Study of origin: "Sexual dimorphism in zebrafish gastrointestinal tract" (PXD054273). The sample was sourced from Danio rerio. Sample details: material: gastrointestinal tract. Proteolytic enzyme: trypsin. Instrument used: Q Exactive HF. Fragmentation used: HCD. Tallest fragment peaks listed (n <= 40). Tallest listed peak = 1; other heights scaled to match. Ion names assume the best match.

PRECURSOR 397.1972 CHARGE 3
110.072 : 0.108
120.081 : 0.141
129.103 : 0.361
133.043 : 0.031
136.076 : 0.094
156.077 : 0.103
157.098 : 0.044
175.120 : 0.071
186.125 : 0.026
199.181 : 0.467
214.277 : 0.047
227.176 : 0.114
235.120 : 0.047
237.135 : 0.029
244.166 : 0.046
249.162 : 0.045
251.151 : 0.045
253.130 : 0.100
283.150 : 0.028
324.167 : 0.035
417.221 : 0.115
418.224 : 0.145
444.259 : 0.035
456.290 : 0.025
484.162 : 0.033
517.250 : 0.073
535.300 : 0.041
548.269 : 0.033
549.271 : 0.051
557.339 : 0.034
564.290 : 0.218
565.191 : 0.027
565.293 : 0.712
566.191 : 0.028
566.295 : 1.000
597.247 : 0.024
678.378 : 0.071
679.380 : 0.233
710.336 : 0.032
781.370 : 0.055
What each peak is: imm. H at 110.072 | a_2 at 129.103 | imm. C(cam) at 133.043 | y_1 at 156.077 | b_2 at 157.098 | y_2-H2O at 235.120 | y_2 at 253.130 | y_3 at 324.167 | y_9++ at 517.250
Proposed peptide: GVDAC[+57.0215]HLLAPH
Confidence: 50%